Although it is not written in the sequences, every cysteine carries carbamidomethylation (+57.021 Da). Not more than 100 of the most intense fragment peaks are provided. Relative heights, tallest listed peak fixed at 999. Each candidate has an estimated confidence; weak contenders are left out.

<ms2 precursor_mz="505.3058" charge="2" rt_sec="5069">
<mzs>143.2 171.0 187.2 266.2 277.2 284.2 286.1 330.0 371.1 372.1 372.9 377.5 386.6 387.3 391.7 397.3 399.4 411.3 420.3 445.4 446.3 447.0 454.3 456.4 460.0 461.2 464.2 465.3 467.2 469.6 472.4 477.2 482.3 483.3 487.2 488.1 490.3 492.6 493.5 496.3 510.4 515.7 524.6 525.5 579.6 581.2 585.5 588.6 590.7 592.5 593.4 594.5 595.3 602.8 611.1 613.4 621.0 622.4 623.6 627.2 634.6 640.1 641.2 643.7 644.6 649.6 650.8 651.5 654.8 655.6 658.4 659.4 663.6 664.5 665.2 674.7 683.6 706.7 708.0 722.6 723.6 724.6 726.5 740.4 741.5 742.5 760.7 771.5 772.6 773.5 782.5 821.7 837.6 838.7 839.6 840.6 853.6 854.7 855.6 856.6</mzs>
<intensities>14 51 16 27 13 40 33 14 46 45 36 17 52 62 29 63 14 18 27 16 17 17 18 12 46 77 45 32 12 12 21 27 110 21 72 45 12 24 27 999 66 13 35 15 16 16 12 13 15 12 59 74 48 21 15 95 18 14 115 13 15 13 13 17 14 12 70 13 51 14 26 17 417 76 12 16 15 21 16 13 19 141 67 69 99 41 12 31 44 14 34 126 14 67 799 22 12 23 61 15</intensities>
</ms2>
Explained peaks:
y2 284.2
y3 397.3
y4 510.4
y5 623.6
y6 724.6
y7 839.6
b4 387.3
b6 613.4
b7 726.5
b8 855.6
y7-H2O 821.7
b5-H2O 482.3
p-H2O²⁺ 496.3
b5-H2O isotope 483.3
y7 isotope 840.6
b8 isotope 856.6
Possible sequences:
1. GIDTLIIEK[+8.0142]: 99%
Chemical formula: C39[13C]6H80N8[15N]2O15 | Monoisotopic mass: 1008.5947 Da | Precursor error: +2.4 ppm | Matched intensity: 51% | Bond coverage: 7 of 8 | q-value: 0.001 | Protein: Pyridine nucleotide-disulphide oxidoreductase (NWMN_1388, A0A0H3K8L5) | Residues: 26-34 | Protein's organism: Staphylococcus aureus

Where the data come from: The material is from Staphylococcus aureus subsp. aureus str. Newman. The peptides result from digestion with trypsin. Fragmentation | CID. Fragment m/z values are accurate only to about 0.5.